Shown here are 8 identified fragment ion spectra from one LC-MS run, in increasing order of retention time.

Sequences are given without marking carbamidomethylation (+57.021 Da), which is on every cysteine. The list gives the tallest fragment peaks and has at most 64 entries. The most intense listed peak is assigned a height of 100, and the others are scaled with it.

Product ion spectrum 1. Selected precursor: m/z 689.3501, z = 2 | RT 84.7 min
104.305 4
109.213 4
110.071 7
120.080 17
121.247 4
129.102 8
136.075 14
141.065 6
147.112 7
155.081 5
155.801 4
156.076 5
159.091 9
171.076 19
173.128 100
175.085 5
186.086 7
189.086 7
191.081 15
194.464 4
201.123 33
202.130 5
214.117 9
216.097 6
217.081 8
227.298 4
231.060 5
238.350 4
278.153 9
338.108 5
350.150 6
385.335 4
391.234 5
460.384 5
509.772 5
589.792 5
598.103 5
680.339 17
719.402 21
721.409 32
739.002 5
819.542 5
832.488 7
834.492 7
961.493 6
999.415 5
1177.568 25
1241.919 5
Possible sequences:
1) SLTDDEVNLLMK (very likely, 90%)
Modified residues: none; Calculated mass: 1376.6857 Da; Residues the ladder does not order: S1-L2, T3-D4, D5-L9
Annotated peaks:
104.305 4 unassigned
109.213 4 unassigned
110.071 7 unassigned
120.080 17 unassigned
121.247 4 unassigned
129.102 8 y1-H2O
136.075 14 unassigned
141.065 6 unassigned
147.112 7 y1
155.081 5 unassigned
155.801 4 unassigned
156.076 5 unassigned
159.091 9 unassigned
171.076 19 unassigned
173.128 100 a2
175.085 5 unassigned
186.086 7 unassigned
189.086 7 unassigned
191.081 15 unassigned
194.464 4 unassigned
201.123 33 b2
202.130 5 unassigned
214.117 9 unassigned
216.097 6 unassigned
217.081 8 unassigned
227.298 4 unassigned
231.060 5 unassigned
238.350 4 unassigned
278.153 9 y2
338.108 5 unassigned
350.150 6 unassigned
385.335 4 unassigned
391.234 5 y3
460.384 5 unassigned
509.772 5 unassigned
589.792 5 unassigned
598.103 5 unassigned
680.339 17 p-H2O(2+)
719.402 21 unassigned
721.409 32 unassigned
739.002 5 unassigned
819.542 5 unassigned
832.488 7 unassigned
834.492 7 unassigned
961.493 6 y8
999.415 5 unassigned
1177.568 25 y10
1241.919 5 unassigned

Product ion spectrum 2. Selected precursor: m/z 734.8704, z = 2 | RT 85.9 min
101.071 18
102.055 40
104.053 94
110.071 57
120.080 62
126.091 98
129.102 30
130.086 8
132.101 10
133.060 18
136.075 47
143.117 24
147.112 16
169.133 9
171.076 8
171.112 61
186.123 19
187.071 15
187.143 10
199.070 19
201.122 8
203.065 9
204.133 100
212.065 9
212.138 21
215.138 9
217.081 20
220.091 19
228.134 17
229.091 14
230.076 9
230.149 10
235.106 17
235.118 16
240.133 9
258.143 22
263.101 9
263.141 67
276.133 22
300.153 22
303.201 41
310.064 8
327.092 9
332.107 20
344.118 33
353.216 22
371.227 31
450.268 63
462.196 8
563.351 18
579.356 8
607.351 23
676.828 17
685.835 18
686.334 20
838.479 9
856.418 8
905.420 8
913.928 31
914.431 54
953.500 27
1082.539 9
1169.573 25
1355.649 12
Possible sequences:
1) LGESEDFQIFVGK (near certain, 99%)
Modified residues: none; Calculated mass: 1467.7246 Da; Residues the ladder does not order: F7-Q8
Annotated peaks:
101.071 18 Imm-Q
102.055 40 Imm-E
104.053 94 unassigned
110.071 57 unassigned
120.080 62 Imm-F
126.091 98 unassigned
129.102 30 y1-H2O
130.086 8 y1-NH3
132.101 10 unassigned
133.060 18 unassigned
136.075 47 unassigned
143.117 24 a2
147.112 16 y1
169.133 9 unassigned
171.076 8 unassigned
171.112 61 b2
186.123 19 y2-H2O
187.071 15 unassigned
187.143 10 unassigned
199.070 19 unassigned
201.122 8 unassigned
203.065 9 unassigned
204.133 100 y2
212.065 9 unassigned
212.138 21 unassigned
215.138 9 unassigned
217.081 20 unassigned
220.091 19 unassigned
228.134 17 unassigned
229.091 14 unassigned
230.076 9 unassigned
230.149 10 unassigned
235.106 17 unassigned
235.118 16 unassigned
240.133 9 unassigned
258.143 22 unassigned
263.101 9 unassigned
263.141 67 unassigned
276.133 22 unassigned
300.153 22 b3
303.201 41 y3
310.064 8 unassigned
327.092 9 unassigned
332.107 20 int SED
344.118 33 unassigned
353.216 22 unassigned
371.227 31 unassigned
450.268 63 y4
462.196 8 unassigned
563.351 18 y5
579.356 8 unassigned
607.351 23 unassigned
676.828 17 unassigned
685.835 18 unassigned
686.334 20 unassigned
838.479 9 y7
856.418 8 unassigned
905.420 8 unassigned
913.928 31 unassigned
914.431 54 unassigned
953.500 27 y8
1082.539 9 y9
1169.573 25 y10
1355.649 12 y12

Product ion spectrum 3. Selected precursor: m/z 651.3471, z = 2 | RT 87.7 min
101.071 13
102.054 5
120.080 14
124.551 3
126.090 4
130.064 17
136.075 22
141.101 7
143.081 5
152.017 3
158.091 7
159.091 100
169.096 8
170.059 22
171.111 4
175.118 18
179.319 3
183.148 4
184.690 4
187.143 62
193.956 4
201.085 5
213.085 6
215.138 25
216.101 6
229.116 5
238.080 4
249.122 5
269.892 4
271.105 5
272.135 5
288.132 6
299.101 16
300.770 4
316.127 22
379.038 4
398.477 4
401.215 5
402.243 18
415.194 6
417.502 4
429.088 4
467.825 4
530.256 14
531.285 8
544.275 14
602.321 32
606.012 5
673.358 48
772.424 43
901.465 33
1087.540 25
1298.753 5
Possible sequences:
1) TLWEVAAELNR (near certain, 99%)
Modified residues: none; Calculated mass: 1300.6776 Da; Residues the ladder does not order: T1-L2, L9-N10
Annotated peaks:
101.071 13 unassigned
102.054 5 Imm-E
120.080 14 unassigned
124.551 3 unassigned
126.090 4 unassigned
130.064 17 unassigned
136.075 22 unassigned
141.101 7 unassigned
143.081 5 int AA
152.017 3 unassigned
158.091 7 y1-NH3
159.091 100 Imm-W
169.096 8 unassigned
170.059 22 unassigned
171.111 4 int VA
175.118 18 y1
179.319 3 unassigned
183.148 4 unassigned
184.690 4 unassigned
187.143 62 a2
193.956 4 unassigned
201.085 5 int AE
213.085 6 unassigned
215.138 25 b2
216.101 6 unassigned
229.116 5 int EV
238.080 4 unassigned
249.122 5 unassigned
269.892 4 unassigned
271.105 5 unassigned
272.135 5 y2-NH3
288.132 6 int WE-CO
299.101 16 unassigned
300.770 4 unassigned
316.127 22 int WE
379.038 4 unassigned
398.477 4 unassigned
401.215 5 b3
402.243 18 y3
415.194 6 int WEV
417.502 4 unassigned
429.088 4 unassigned
467.825 4 unassigned
530.256 14 b4
531.285 8 y4
544.275 14 y9(2+)
602.321 32 y5
606.012 5 unassigned
673.358 48 y6
772.424 43 y7
901.465 33 y8
1087.540 25 y9
1298.753 5 unassigned

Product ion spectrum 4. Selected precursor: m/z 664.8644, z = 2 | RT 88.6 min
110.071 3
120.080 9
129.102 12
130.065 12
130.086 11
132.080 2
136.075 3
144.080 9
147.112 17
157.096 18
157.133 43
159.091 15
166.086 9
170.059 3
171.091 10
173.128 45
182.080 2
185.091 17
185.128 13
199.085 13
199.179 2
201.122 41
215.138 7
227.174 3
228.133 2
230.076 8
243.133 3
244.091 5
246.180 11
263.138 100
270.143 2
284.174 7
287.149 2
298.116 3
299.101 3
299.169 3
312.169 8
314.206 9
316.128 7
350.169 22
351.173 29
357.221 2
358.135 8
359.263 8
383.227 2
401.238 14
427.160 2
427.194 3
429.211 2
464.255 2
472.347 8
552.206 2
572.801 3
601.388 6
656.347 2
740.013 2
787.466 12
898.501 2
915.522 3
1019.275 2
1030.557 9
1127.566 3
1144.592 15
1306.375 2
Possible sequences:
1) ALNDQWELLVK (near certain, 99%)
Modified residues: none; Calculated mass: 1327.7136 Da; Residues the ladder does not order: A1-L2
Annotated peaks:
110.071 3 unassigned
120.080 9 unassigned
129.102 12 y1-H2O
130.065 12 unassigned
130.086 11 y1-NH3
132.080 2 unassigned
136.075 3 unassigned
144.080 9 unassigned
147.112 17 y1
157.096 18 unassigned
157.133 43 a2
159.091 15 Imm-W
166.086 9 unassigned
170.059 3 unassigned
171.091 10 unassigned
173.128 45 unassigned
182.080 2 unassigned
185.091 17 unassigned
185.128 13 b2
199.085 13 unassigned
199.179 2 unassigned
201.122 41 unassigned
215.138 7 unassigned
227.174 3 unassigned
228.133 2 unassigned
230.076 8 unassigned
243.133 3 unassigned
244.091 5 unassigned
246.180 11 y2
263.138 100 unassigned
270.143 2 unassigned
284.174 7 unassigned
287.149 2 unassigned
298.116 3 unassigned
299.101 3 unassigned
299.169 3 b3
312.169 8 unassigned
314.206 9 unassigned
316.128 7 unassigned
350.169 22 unassigned
351.173 29 unassigned
357.221 2 unassigned
358.135 8 int NDQ
359.263 8 y3
383.227 2 unassigned
401.238 14 unassigned
427.160 2 unassigned
427.194 3 unassigned
429.211 2 int WEL
464.255 2 unassigned
472.347 8 y4
552.206 2 unassigned
572.801 3 y9(2+)
601.388 6 y5
656.347 2 p-NH3(2+)
740.013 2 unassigned
787.466 12 y6
898.501 2 y7-NH3
915.522 3 y7
1019.275 2 unassigned
1030.557 9 y8
1127.566 3 y9-NH3
1144.592 15 y9
1306.375 2 unassigned

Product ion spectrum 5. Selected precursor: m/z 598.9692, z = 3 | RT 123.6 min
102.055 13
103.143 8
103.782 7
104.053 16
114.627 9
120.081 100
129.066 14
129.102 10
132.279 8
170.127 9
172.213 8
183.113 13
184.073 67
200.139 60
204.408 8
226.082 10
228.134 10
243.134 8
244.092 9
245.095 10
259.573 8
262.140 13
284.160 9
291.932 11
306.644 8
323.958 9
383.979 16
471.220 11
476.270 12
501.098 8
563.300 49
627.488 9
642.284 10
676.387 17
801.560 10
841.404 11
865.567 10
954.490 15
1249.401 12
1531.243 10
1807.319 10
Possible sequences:
1) NIENLEQFMISTLDK (near certain, 99%)
Modified residues: none; Calculated mass: 1793.8870 Da; Residues the ladder does not order: N1-I2, E3-N4, L5-Q7, F8-M9, T12-L13, D14-K15
Annotated peaks:
102.055 13 Imm-E
103.143 8 unassigned
103.782 7 unassigned
104.053 16 Imm-M
114.627 9 unassigned
120.081 100 Imm-F
129.066 14 unassigned
129.102 10 y1-H2O
132.279 8 unassigned
170.127 9 unassigned
172.213 8 unassigned
183.113 13 unassigned
184.073 67 unassigned
200.139 60 a2
204.408 8 unassigned
226.082 10 int EN-H2O
228.134 10 b2
243.134 8 int IE
244.092 9 int EN
245.095 10 unassigned
259.573 8 unassigned
262.140 13 y2
284.160 9 unassigned
291.932 11 unassigned
306.644 8 unassigned
323.958 9 unassigned
383.979 16 unassigned
471.220 11 b4
476.270 12 y4
501.098 8 unassigned
563.300 49 y5
627.488 9 unassigned
642.284 10 unassigned
676.387 17 y6
801.560 10 unassigned
841.404 11 b7
865.567 10 unassigned
954.490 15 y8
1249.401 12 unassigned
1531.243 10 unassigned
1807.319 10 unassigned

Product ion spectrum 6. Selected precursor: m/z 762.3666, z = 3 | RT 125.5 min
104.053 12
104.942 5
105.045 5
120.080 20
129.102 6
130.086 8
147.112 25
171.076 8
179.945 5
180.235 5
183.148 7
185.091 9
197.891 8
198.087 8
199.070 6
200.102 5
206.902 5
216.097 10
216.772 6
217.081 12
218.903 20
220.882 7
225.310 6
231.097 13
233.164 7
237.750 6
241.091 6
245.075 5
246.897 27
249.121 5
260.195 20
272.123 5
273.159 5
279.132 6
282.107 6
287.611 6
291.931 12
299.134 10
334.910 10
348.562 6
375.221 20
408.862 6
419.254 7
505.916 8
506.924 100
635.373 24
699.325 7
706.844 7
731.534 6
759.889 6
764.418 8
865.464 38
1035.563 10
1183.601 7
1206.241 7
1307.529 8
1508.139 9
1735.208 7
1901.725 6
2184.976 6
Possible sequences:
1) GGTTSEALEDMTGGLTEFIDLK (very likely, 90%)
Modified residues: none; Calculated mass: 2284.0781 Da; Residues the ladder does not order: G1-T3, T4-G13, F18-I19
Annotated peaks:
104.053 12 Imm-M
104.942 5 unassigned
105.045 5 unassigned
120.080 20 Imm-F
129.102 6 y1-H2O
130.086 8 y1-NH3
147.112 25 y1
171.076 8 unassigned
179.945 5 unassigned
180.235 5 unassigned
183.148 7 unassigned
185.091 9 unassigned
197.891 8 unassigned
198.087 8 b3-H2O
199.070 6 unassigned
200.102 5 unassigned
206.902 5 unassigned
216.097 10 b3
216.772 6 unassigned
217.081 12 unassigned
218.903 20 unassigned
220.882 7 unassigned
225.310 6 unassigned
231.097 13 unassigned
233.164 7 unassigned
237.750 6 unassigned
241.091 6 unassigned
245.075 5 unassigned
246.897 27 unassigned
249.121 5 unassigned
260.195 20 y2
272.123 5 unassigned
273.159 5 unassigned
279.132 6 unassigned
282.107 6 unassigned
287.611 6 unassigned
291.931 12 unassigned
299.134 10 b4-H2O
334.910 10 unassigned
348.562 6 unassigned
375.221 20 y3
408.862 6 unassigned
419.254 7 unassigned
505.916 8 unassigned
506.924 100 unassigned
635.373 24 y5
699.325 7 b8-H2O
706.844 7 unassigned
731.534 6 unassigned
759.889 6 unassigned
764.418 8 y6
865.464 38 y7
1035.563 10 y9
1183.601 7 unassigned
1206.241 7 unassigned
1307.529 8 b14
1508.139 9 unassigned
1735.208 7 unassigned
1901.725 6 unassigned
2184.976 6 unassigned

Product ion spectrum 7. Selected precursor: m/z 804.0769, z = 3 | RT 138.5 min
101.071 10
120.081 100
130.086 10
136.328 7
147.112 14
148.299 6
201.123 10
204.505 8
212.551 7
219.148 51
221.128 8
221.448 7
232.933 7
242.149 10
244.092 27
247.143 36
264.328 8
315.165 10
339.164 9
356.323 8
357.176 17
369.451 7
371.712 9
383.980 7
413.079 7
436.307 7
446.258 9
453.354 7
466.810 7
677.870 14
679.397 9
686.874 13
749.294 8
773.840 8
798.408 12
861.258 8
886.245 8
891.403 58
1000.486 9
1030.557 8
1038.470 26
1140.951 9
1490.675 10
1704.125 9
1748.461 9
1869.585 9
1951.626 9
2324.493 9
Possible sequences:
1) FVLDQINSLLQTFSDENEAVK (very likely, 90%)
Modified residues: none; Calculated mass: 2409.2064 Da; Residues the ladder does not order: F1-V2, L3-L9, L10-T12, S14-N17, E18-V20
Annotated peaks:
101.071 10 Imm-Q
120.081 100 Imm-F
130.086 10 y1-NH3
136.328 7 unassigned
147.112 14 y1
148.299 6 unassigned
201.123 10 int SL
204.505 8 unassigned
212.551 7 unassigned
219.148 51 a2
221.128 8 unassigned
221.448 7 unassigned
232.933 7 unassigned
242.149 10 int QI
244.092 27 int DQ
247.143 36 b2
264.328 8 unassigned
315.165 10 int INS
339.164 9 unassigned
356.323 8 unassigned
357.176 17 int LDQ
369.451 7 unassigned
371.712 9 unassigned
383.980 7 unassigned
413.079 7 unassigned
436.307 7 unassigned
446.258 9 y4
453.354 7 unassigned
466.810 7 unassigned
677.870 14 unassigned
679.397 9 unassigned
686.874 13 unassigned
749.294 8 unassigned
773.840 8 unassigned
798.408 12 unassigned
861.258 8 unassigned
886.245 8 unassigned
891.403 58 y8
1000.486 9 unassigned
1030.557 8 b9
1038.470 26 y9
1140.951 9 unassigned
1490.675 10 unassigned
1704.125 9 unassigned
1748.461 9 unassigned
1869.585 9 unassigned
1951.626 9 unassigned
2324.493 9 unassigned

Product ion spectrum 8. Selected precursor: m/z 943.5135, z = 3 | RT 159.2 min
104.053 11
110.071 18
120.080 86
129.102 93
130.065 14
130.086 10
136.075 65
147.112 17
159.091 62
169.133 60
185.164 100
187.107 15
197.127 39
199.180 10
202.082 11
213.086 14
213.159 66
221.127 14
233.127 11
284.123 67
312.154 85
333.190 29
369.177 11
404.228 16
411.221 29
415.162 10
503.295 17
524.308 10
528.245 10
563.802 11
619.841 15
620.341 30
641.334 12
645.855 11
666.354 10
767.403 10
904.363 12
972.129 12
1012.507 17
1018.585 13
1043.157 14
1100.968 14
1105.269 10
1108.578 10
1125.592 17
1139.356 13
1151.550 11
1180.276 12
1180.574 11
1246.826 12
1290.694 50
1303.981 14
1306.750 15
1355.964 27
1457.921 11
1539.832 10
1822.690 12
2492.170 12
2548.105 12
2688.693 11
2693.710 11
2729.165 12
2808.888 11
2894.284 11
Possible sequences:
1) LVANSPDAMLLIVSNPVDVLTYVAWK (very likely, 90%)
Modified residues: none; Calculated mass: 2827.5194 Da; Residues the ladder does not order: L1-V2, A3-L10, I12-N15, P16-L20
Annotated peaks:
104.053 11 Imm-M
110.071 18 unassigned
120.080 86 unassigned
129.102 93 y1-H2O
130.065 14 unassigned
130.086 10 y1-NH3
136.075 65 Imm-Y
147.112 17 y1
159.091 62 Imm-W
169.133 60 unassigned
185.164 100 a2
187.107 15 unassigned
197.127 39 unassigned
199.180 10 unassigned
202.082 11 unassigned
213.086 14 unassigned
213.159 66 b2
221.127 14 unassigned
233.127 11 unassigned
284.123 67 int PDA
312.154 85 int PVD
333.190 29 y2
369.177 11 unassigned
404.228 16 y3
411.221 29 int PVDV
415.162 10 int PDAM
503.295 17 y4
524.308 10 int PVDVL
528.245 10 int PDAML
563.802 11 unassigned
619.841 15 unassigned
620.341 30 unassigned
641.334 12 int PDAMLL
645.855 11 y11(2+)
666.354 10 y5
767.403 10 y6
904.363 12 unassigned
972.129 12 unassigned
1012.507 17 b10
1018.585 13 unassigned
1043.157 14 unassigned
1100.968 14 unassigned
1105.269 10 unassigned
1108.578 10 unassigned
1125.592 17 b11
1139.356 13 unassigned
1151.550 11 unassigned
1180.276 12 unassigned
1180.574 11 unassigned
1246.826 12 unassigned
1290.694 50 y11
1303.981 14 unassigned
1306.750 15 unassigned
1355.964 27 unassigned
1457.921 11 unassigned
1539.832 10 unassigned
1822.690 12 unassigned
2492.170 12 unassigned
2548.105 12 unassigned
2688.693 11 unassigned
2693.710 11 unassigned
2729.165 12 unassigned
2808.888 11 unassigned
2894.284 11 unassigned

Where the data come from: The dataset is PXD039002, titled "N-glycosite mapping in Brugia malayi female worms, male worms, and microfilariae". This one is from Brugia malayi. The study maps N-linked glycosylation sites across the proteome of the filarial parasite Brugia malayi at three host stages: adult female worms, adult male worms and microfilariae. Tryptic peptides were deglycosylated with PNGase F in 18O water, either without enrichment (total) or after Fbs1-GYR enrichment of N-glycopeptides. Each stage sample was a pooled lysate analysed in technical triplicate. Experimental condition: material: whole worms; time: adult female; treatment: PNGase F deglycosylation in 18O water; extract: total tryptic peptides (no enrichment). Digestion protease: trypsin. The spectra come from Q Exactive, and fragmentation was by HCD.